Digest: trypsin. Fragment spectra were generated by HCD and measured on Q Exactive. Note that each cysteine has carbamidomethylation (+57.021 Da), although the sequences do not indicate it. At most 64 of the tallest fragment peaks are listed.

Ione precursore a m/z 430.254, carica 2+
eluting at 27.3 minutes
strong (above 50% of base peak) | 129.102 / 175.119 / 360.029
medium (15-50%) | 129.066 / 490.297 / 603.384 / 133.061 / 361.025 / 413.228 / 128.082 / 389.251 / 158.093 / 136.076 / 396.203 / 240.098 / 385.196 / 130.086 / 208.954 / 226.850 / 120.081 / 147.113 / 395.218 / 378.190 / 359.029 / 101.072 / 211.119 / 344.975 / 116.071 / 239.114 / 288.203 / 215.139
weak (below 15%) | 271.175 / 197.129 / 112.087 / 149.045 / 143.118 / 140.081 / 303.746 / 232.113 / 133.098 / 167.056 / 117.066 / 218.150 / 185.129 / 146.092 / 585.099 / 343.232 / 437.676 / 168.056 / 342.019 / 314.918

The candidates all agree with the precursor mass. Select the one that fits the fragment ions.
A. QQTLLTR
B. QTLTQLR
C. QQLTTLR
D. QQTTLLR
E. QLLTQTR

Candidate C: QQLTTLR. The matched b and y ions number 3 for A, 2 for B, 5 for C, 3 for D and 1 for E.

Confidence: 95%
Labelled peaks:
- a1, 101.072
- imm(R-NH3), 112.087
- y1-NH3, 158.093
- y1, 175.119
- b2-H2O, 239.114
- b2-NH3, 240.098
- y2-NH3, 271.175
- y2, 288.203
- y3, 389.251
- y4, 490.297
- y5, 603.384